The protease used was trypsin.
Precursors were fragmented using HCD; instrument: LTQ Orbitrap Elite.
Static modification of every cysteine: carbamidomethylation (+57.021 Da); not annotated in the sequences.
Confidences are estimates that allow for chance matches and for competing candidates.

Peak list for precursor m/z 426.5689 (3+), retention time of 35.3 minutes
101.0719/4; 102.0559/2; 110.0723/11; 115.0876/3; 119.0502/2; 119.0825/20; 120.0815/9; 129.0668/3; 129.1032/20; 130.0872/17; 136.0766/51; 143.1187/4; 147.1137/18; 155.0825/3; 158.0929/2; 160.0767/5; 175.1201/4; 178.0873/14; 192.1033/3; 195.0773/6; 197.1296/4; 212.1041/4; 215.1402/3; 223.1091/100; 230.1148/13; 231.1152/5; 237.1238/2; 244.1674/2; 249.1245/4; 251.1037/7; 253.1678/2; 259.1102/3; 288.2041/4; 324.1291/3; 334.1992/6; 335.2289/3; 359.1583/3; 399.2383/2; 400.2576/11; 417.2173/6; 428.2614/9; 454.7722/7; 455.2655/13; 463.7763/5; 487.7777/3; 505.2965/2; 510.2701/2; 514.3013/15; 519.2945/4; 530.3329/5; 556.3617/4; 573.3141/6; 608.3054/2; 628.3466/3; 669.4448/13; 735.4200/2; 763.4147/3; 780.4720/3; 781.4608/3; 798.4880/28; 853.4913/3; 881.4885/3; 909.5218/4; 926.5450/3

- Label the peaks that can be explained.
  147.1137: y1
400.2576: y4
556.3617: y5
669.4448: y6
335.2289: y6^2+
798.4880: y7
926.5450: y8
463.7763: y8^2+
514.3013: y9^2+
251.1037: b2
129.1032: y1-H2O
130.0872: y1-NH3
780.4720: y7-H2O
781.4608: y7-NH3
909.5218: y8-NH3
454.7722: y8-H2O^2+
455.2655: y8-NH3^2+
505.2965: y9-H2O^2+
223.1091: a2
155.0825: internal PG
212.1041: internal TQ-H2O
230.1148: internal TQ
359.1583: internal TQE
399.2383: internal ELR
101.0719: immonium Q
102.0559: immonium E
136.0766: immonium Y

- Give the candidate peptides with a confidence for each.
  SYTQELRPGVK [confident, 99%]

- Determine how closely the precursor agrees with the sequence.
  The computed m/z is 426.5665; the error is therefore +5.7 ppm.

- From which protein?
  Mitochondrial outer membrane protein porin (POR1, P83781), residues 245 to 255.